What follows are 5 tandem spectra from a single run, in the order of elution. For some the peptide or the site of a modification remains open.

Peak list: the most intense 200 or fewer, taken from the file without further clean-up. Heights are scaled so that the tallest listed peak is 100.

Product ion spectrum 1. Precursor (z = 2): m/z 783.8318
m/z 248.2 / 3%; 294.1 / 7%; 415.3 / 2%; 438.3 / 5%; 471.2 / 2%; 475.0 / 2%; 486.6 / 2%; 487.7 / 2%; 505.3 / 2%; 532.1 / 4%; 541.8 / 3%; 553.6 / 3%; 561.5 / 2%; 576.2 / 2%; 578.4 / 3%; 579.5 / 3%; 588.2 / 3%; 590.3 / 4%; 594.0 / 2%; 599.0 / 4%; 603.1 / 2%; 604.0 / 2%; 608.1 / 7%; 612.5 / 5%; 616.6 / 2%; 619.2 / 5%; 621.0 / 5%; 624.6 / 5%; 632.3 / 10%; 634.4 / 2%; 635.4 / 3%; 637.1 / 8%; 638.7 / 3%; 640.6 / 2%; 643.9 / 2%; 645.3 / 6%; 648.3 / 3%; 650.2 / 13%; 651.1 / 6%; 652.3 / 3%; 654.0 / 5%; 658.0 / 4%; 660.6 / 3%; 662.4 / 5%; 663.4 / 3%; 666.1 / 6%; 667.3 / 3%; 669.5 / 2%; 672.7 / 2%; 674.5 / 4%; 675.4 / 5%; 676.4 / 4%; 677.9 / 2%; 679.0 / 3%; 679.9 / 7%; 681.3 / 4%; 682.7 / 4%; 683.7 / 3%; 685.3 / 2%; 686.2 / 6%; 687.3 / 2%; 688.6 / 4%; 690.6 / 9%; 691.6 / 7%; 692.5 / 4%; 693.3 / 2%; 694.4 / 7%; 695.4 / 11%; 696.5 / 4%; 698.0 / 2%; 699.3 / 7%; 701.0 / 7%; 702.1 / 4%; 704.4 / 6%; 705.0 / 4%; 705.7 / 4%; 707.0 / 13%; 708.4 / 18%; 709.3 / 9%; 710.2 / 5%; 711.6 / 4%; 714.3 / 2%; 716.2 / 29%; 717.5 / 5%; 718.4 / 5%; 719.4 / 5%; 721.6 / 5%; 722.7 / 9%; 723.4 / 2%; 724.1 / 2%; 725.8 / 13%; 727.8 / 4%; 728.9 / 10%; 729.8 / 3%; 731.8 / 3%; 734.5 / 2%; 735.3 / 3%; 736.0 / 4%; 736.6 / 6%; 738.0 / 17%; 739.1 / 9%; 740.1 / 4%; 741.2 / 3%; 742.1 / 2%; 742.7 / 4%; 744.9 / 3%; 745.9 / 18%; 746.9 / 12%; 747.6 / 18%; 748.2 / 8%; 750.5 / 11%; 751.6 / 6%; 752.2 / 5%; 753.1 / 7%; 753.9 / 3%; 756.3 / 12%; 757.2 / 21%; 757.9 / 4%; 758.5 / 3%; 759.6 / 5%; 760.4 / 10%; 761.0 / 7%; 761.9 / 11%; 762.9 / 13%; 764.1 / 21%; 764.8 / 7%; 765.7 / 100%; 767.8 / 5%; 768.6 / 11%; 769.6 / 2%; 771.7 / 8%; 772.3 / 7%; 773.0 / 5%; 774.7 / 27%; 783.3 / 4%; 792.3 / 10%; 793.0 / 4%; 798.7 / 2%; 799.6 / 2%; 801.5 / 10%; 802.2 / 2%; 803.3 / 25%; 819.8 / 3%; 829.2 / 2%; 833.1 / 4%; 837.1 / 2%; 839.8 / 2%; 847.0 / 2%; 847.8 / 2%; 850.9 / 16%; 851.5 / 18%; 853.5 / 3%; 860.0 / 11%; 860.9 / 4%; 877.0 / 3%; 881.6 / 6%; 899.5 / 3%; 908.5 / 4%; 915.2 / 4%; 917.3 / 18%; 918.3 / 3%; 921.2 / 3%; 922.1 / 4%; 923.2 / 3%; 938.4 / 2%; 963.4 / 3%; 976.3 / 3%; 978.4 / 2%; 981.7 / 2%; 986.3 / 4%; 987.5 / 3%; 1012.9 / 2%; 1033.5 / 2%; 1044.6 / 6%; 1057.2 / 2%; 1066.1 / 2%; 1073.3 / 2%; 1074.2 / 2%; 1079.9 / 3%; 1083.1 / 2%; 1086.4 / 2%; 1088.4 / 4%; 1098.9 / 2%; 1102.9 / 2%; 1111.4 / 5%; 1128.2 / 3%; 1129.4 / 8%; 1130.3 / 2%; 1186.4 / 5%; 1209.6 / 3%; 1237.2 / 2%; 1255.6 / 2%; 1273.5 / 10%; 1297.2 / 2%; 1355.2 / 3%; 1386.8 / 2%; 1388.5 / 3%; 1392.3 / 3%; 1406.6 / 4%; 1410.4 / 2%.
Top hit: [+229.1629]-QEGTASGGPDGSC[+57.0215]D
P(correct): 0.99
Runners-up: n/a
Molecular formula: C57[13C]4H96N17[15N]O28S; Calculated monoisotopic mass: 1565.6467 Da; Bond coverage: 8 of 13; Stretches of unproven order: Q1-T4, P9-D10, C13-D14
Fragment assignments: b4+ at 645.3 | y6+ at 650.2 | y6+ isotope at 651.1 | y7+ at 707.0 | b5+ at 716.2 | y8+ at 764.1 | prec-H2O++ at 774.7 | b6+ at 803.3 | y9+ at 850.9 | b8+ at 917.3 | b8+ isotope at 918.3 | y10+ at 922.1 | y10+ isotope at 923.2 | b10-H2O+ at 1111.4 | b10+ at 1129.4 | b10+ isotope at 1130.3 | b11+ at 1186.4 | b12+ at 1273.5

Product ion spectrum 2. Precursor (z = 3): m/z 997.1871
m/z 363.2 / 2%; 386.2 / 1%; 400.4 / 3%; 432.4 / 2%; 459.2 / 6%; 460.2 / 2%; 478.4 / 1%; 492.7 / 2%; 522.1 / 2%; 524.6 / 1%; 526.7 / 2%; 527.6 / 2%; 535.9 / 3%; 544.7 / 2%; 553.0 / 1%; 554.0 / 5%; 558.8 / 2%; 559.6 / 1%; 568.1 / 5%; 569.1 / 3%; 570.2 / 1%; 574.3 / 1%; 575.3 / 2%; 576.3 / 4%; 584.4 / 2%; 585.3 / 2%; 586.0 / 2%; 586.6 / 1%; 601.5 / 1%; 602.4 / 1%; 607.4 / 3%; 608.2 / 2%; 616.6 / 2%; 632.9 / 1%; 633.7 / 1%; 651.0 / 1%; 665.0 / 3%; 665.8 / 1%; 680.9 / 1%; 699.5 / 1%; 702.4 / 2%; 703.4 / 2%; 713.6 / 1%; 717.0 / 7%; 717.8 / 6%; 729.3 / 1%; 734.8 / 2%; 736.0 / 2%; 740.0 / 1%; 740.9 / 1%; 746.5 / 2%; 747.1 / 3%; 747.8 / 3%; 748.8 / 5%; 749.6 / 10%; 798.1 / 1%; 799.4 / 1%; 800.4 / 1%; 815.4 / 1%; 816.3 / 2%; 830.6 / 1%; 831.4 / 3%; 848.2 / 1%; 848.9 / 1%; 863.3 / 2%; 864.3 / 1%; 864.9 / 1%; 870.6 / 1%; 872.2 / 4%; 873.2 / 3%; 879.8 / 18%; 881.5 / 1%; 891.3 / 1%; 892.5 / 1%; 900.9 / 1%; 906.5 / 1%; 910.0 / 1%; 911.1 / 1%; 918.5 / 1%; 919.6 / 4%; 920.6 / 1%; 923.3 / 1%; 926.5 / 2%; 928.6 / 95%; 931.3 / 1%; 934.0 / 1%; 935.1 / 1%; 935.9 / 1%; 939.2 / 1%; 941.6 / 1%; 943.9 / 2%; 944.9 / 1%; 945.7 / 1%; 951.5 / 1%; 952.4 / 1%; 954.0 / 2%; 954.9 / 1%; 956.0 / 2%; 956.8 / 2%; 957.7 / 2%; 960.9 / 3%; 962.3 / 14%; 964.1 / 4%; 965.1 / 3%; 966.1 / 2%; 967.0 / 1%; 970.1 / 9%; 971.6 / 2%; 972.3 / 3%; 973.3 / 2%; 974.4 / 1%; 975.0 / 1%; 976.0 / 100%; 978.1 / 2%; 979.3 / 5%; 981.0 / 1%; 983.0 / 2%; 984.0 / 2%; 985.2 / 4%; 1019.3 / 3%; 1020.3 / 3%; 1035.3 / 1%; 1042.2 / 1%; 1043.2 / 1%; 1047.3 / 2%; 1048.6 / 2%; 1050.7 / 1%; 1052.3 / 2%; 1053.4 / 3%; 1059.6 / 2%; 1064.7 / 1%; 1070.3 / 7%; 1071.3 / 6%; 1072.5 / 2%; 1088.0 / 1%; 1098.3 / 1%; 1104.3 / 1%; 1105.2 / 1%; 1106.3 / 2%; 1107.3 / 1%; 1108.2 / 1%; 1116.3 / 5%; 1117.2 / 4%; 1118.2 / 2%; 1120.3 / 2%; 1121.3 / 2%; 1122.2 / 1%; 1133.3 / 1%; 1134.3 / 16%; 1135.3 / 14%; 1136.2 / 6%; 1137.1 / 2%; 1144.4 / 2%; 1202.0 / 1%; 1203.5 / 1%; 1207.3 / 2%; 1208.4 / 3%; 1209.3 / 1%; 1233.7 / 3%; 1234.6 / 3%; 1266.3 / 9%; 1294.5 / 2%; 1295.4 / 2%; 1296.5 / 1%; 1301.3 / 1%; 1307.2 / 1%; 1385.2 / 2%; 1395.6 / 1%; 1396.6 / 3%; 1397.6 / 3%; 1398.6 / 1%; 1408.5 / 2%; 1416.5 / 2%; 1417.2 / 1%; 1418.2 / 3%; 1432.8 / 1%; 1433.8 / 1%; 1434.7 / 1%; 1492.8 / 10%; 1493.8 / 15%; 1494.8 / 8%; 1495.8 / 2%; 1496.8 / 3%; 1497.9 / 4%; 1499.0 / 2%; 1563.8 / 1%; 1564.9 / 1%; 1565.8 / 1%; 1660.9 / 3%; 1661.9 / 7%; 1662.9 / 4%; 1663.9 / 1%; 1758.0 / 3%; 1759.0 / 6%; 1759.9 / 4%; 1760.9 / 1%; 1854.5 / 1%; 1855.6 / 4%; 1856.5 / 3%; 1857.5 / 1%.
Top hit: [+229.1629]-M[+15.9949]K[+229.1629]EPSSPPPAPTSSTFGLQDGN[+0.9840]LR
P(correct): 0.50
Runners-up: [+229.1629]-M[+15.9949]K[+229.1629]EPSSPPPAPTSSTFGLQ[+0.9840]DGNLR (prob. 0.35)
Fragment assignments for the first candidate: y5+ at 575.3 | y16++ at 831.4 | y17++ at 879.8 | y18++ at 928.6 | y19++ at 972.3 | b6+ at 1134.3 | b6+ isotope at 1135.3 | y13+ at 1396.6 | y13+ isotope at 1397.6 | y14+ at 1493.8 | y14+ isotope at 1494.8 | b10+ at 1496.8 | y16+ at 1661.9 | y16+ isotope at 1662.9 | y17+ at 1759.0 | y17+ isotope at 1759.9

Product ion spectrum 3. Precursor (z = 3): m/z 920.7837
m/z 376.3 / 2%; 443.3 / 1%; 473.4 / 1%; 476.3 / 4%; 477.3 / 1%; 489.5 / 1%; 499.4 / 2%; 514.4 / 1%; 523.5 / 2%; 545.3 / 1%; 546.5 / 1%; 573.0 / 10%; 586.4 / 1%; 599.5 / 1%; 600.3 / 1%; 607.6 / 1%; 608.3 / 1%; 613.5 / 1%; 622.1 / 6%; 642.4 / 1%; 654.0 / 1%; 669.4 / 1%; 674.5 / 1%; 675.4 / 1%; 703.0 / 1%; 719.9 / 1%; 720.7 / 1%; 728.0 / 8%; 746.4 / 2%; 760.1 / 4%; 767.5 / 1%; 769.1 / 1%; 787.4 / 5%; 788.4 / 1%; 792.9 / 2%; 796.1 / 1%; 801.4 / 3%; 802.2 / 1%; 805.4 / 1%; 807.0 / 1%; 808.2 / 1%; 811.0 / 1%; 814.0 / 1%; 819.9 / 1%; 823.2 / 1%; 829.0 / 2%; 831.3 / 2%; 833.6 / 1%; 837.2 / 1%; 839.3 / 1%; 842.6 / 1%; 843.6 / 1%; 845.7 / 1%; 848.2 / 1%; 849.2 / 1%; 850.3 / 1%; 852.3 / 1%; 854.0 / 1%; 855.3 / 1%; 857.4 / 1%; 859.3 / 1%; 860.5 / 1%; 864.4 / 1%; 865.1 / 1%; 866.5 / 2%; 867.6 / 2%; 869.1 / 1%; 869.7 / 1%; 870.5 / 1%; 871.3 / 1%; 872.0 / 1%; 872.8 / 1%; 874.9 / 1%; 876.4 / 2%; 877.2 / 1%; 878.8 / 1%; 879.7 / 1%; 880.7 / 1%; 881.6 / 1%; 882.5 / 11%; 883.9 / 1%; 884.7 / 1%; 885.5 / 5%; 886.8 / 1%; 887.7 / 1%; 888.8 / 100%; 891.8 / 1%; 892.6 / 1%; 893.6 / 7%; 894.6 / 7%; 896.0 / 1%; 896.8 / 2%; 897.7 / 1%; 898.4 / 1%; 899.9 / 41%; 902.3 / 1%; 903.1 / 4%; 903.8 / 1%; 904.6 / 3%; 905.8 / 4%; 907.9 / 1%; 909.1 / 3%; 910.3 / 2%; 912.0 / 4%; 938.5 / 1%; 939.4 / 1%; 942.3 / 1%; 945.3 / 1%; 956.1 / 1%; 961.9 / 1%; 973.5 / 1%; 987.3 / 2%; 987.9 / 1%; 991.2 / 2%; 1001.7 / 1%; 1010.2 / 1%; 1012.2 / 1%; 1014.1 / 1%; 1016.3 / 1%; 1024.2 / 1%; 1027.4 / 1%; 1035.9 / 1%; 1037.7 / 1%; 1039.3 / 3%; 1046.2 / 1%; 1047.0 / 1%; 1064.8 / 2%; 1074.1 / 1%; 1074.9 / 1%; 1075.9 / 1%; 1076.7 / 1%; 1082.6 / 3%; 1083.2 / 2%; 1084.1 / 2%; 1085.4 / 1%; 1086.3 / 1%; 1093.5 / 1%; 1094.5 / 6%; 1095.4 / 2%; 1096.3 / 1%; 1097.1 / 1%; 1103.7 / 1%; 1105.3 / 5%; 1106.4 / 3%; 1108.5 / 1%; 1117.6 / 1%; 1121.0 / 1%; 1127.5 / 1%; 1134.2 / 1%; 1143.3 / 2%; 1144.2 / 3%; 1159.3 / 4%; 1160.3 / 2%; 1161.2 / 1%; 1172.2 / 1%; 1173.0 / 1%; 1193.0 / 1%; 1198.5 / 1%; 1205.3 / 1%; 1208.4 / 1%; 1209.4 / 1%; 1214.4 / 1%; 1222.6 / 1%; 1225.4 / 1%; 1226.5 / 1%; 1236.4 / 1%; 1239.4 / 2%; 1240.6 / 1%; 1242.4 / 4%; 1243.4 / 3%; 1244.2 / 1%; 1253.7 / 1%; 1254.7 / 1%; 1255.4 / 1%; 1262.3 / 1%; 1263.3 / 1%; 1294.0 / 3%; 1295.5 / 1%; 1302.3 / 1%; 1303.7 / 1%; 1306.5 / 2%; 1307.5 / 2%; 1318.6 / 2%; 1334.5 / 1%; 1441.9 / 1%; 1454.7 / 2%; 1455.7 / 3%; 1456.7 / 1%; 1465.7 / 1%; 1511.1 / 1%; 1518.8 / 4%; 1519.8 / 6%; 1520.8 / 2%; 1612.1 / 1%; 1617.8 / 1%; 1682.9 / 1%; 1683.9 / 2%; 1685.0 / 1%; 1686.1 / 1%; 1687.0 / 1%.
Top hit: [+229.1629]-NVAQYN[+0.9840]ANHPDFPM[+15.9949]QIEQLER
P(correct): 0.70
Runners-up: [+229.1629]-NVAQYNAN[+0.9840]HPDFPM[+15.9949]QIEQLER (prob. 0.20); [+229.1629]-NVAQYN[+0.9840]ANHPDFP[+15.9949]MQIEQLER (prob. 0.05)
Fragment assignments for the first candidate: b12++ at 801.4 | y14++ at 885.5 | b7+ at 991.2 | b8+ at 1105.3 | b8+ isotope at 1106.4 | b9+ at 1242.4 | b9+ isotope at 1243.4

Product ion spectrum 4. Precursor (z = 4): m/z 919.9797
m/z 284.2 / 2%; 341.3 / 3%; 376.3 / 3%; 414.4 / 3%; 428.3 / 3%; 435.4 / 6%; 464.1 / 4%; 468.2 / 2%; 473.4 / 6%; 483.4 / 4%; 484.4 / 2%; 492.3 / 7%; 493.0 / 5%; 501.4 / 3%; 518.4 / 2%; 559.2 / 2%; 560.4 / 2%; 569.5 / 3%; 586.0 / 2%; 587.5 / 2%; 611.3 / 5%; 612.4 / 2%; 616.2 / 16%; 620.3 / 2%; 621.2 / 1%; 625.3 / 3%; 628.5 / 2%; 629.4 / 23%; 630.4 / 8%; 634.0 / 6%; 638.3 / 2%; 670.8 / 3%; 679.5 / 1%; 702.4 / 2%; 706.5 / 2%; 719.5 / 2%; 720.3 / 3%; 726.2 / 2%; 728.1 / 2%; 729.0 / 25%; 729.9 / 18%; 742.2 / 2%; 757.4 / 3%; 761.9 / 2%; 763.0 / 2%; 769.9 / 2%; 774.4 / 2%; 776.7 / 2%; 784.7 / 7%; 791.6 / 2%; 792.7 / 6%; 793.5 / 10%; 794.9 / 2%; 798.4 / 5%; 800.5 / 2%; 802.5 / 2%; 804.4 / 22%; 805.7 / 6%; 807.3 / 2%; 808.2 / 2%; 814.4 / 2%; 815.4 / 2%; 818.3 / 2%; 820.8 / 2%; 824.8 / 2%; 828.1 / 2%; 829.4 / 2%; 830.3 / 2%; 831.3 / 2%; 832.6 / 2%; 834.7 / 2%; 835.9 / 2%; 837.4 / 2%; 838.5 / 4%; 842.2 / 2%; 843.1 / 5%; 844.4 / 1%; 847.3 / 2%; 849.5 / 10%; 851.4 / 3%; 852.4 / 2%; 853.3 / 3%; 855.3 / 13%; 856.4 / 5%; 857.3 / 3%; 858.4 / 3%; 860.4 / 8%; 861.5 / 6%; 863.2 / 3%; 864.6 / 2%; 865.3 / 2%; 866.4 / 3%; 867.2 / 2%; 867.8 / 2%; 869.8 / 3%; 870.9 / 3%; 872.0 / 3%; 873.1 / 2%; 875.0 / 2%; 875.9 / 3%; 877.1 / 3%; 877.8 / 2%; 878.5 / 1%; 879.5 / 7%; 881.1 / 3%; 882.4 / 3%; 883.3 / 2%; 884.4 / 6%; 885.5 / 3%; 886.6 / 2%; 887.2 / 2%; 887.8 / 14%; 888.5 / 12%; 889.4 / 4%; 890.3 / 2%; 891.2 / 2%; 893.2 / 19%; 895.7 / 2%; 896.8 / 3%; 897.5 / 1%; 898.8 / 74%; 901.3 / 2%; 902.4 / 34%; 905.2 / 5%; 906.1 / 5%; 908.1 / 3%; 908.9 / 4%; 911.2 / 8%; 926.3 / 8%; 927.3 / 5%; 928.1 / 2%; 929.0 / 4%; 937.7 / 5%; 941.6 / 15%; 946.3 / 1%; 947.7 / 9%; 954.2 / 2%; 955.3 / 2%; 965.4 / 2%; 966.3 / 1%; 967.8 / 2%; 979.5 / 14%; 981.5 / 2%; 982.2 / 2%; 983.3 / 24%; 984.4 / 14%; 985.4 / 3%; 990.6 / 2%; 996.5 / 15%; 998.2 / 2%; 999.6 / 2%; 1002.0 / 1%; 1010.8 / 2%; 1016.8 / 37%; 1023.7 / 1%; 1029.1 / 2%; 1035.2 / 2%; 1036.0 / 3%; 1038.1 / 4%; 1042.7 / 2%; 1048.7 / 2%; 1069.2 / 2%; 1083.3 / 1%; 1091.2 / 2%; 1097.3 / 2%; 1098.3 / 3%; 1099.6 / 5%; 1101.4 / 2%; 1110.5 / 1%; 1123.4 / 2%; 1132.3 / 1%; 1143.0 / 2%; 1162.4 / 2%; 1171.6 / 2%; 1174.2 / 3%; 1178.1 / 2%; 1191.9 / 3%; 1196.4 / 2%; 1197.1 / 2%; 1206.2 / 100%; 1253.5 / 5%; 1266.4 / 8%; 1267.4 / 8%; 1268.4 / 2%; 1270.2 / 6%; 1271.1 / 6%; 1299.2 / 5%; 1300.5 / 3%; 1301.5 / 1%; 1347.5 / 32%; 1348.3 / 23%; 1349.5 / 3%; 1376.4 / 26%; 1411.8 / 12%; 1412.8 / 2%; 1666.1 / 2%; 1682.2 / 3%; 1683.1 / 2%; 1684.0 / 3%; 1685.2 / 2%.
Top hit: [+229.1629]-ALSQPEAGPGEPDQLTASLQ[+0.9840]PEPPAPARPSAGGPR
P(correct): 0.45
Runners-up: [+229.1629]-ALSQPEAGPGEPDQLTASLQPEPPAPARPSAGGPR isolated at M+1 (prob. 0.10); [+229.1629]-ALSQPEAGPGEPDQ[+0.9840]LTASLQPEPPAPARPSAGGPR (prob. 0.05)
Fragment assignments for the first candidate: b4-H2O+ at 611.3 | b4-H2O+ isotope at 612.4 | y13++ at 616.2 | b4+ at 629.4 | b4+ isotope at 630.4 | y15++ at 729.0 | y16++ at 793.5 | y24+++ at 804.4 | b6+ at 855.3 | b6+ isotope at 856.4 | b15++ or y26-H2O+++ at 860.4 | y18++ or y27-NH3+++ at 893.2 | y27+++ at 898.8 | b7+ at 926.3 | b7+ isotope at 927.3 | y19++ at 929.0 | y29+++ at 941.6 | y20++ at 979.5 | b8+ at 983.3 | b8+ isotope at 984.4 | y31+++ at 1016.8 | y24++ at 1206.2 | y26++ at 1299.2 | y27++ at 1347.5 | y28++ at 1376.4 | y29++ at 1411.8

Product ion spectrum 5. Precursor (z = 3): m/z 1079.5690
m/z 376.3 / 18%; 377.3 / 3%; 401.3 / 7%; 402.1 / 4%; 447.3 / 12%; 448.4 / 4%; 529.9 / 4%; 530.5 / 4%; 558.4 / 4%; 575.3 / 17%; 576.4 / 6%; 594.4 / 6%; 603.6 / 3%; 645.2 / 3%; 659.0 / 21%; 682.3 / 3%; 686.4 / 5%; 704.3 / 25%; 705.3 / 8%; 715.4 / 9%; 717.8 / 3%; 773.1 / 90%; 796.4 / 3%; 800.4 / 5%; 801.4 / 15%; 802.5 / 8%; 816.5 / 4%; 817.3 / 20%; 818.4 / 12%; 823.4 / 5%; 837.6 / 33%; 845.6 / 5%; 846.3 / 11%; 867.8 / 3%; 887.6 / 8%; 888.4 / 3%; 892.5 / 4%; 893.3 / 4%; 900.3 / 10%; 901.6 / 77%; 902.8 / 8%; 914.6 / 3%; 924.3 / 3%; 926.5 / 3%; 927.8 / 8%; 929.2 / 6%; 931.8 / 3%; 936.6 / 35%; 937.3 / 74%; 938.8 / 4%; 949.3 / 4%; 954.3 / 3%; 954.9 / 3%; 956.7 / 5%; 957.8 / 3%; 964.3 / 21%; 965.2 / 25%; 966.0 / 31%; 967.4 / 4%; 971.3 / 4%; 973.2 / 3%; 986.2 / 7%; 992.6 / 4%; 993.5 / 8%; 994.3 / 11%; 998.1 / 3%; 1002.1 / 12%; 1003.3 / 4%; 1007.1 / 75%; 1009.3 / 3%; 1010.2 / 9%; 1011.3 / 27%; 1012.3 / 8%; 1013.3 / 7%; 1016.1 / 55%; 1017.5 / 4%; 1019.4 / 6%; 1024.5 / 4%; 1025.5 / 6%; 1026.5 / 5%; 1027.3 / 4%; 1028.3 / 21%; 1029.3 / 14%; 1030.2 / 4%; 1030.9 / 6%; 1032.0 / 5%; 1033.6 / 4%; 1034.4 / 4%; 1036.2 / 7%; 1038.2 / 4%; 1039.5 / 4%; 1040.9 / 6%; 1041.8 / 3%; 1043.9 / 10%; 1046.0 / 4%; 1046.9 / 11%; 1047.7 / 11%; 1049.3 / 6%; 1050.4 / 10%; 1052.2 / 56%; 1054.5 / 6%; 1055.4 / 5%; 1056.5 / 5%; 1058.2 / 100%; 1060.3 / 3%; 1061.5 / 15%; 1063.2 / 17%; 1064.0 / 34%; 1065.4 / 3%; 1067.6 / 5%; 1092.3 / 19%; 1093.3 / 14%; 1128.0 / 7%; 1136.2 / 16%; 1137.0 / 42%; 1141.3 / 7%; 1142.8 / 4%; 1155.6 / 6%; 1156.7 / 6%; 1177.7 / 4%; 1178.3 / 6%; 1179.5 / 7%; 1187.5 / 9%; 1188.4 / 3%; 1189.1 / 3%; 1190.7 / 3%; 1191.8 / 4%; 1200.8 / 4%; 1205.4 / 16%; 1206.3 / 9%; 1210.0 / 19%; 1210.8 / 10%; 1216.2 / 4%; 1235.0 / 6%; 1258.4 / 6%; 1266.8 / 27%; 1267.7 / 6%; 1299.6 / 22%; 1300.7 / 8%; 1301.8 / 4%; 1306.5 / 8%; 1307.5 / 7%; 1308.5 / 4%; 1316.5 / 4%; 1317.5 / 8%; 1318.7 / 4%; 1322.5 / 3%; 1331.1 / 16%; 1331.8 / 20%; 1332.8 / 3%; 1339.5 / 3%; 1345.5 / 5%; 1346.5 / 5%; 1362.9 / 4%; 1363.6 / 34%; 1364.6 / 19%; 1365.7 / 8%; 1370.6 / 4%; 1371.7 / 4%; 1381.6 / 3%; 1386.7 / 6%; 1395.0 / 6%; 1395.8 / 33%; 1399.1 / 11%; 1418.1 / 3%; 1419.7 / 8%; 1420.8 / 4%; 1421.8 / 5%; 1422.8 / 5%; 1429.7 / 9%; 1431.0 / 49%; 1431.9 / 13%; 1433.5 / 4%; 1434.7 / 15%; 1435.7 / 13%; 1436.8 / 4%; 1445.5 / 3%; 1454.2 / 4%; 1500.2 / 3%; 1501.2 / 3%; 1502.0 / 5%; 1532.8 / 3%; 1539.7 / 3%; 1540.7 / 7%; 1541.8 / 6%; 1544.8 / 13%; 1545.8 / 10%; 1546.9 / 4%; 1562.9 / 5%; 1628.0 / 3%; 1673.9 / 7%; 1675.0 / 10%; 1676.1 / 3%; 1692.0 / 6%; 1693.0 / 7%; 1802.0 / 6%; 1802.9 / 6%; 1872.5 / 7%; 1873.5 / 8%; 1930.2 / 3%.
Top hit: [+229.1629]-VK[+229.1629]DQEEELDEQAGTIQM[+15.9949]LEQAK[+229.1629] isolated at M+1
P(correct): 0.90
Runners-up: n/a
Molecular formula: C129[13C]12H234N31[15N]3O49S; Calculated monoisotopic mass: 3234.6898 Da; Bond coverage: 17 of 21; Stretches of unproven order: V1-D3, Q4-E5, E10-Q11
Fragment assignments: y1+ at 376.3 | y1+ isotope at 377.3 | y2+ at 447.3 | y2+ isotope at 448.4 | y3+ at 575.3 | y3+ isotope at 576.4 | b7++ at 659.0 | y4+ at 704.3 | y4+ isotope at 705.3 | b8++ at 715.4 | b3+ at 801.4 | b3+ isotope at 802.5 | y5+ at 817.3 | y5+ isotope at 818.4 | y13++ at 846.3 | b11++ at 901.6 | b12++ at 937.3 | y6+ at 964.3 | b13++ at 966.0 | b14++ at 1016.1 | b5+ at 1058.2 | b15-NH3++ or b15-H2O++ at 1064.0 | y7+ at 1092.3 | y7+ isotope at 1093.3 | b16++ at 1137.0 | b6+ at 1187.5 | y8+ at 1205.4 | y8+ isotope at 1206.3 | b17++ at 1210.0 | b7-NH3+ at 1299.6 | b7-NH3+ isotope at 1300.7 | y9+ at 1306.5 | y9+ isotope at 1307.5 | b7+ at 1316.5 | b19++ at 1331.1 | y10+ at 1363.6 | y10+ isotope at 1364.6 | b8+ at 1429.7 | b21++ at 1431.0 | y11+ at 1434.7 | y11+ isotope at 1435.7

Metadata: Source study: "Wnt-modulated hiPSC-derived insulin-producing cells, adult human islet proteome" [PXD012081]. Taxon: Homo sapiens. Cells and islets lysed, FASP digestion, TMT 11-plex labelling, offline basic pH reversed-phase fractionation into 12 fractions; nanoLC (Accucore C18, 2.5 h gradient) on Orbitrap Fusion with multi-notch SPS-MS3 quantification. Digestion: trypsin. Instrument used: Orbitrap Fusion. Fragmentation used: CID. Fragment m/z values are accurate only to about 0.5.